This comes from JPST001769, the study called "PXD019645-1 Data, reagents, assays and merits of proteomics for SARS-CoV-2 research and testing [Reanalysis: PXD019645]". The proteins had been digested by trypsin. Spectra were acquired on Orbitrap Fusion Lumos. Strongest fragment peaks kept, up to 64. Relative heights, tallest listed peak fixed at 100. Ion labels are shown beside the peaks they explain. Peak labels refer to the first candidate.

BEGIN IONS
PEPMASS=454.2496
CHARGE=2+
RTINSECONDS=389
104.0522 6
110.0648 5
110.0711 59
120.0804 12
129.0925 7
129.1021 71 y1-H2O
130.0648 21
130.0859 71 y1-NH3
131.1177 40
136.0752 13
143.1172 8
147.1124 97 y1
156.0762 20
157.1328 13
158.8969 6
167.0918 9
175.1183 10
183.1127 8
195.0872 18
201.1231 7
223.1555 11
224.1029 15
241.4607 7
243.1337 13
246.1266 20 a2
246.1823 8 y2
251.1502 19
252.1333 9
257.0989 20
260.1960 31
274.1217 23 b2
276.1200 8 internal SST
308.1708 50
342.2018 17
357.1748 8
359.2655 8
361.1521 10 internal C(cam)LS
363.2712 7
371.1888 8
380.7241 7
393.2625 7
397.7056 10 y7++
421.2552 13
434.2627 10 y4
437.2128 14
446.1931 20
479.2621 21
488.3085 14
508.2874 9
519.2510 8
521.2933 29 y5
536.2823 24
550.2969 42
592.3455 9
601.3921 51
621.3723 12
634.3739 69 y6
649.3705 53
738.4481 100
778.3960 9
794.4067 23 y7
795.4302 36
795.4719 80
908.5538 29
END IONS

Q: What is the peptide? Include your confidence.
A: LC(cam)LSSTVK
How sure: 99%
Lower-ranked matches: none found

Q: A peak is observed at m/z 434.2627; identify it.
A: What appears at m/z 434.2627 is y4, namely the last 4 residues (STVK), charge 1+.

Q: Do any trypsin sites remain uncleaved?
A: None present.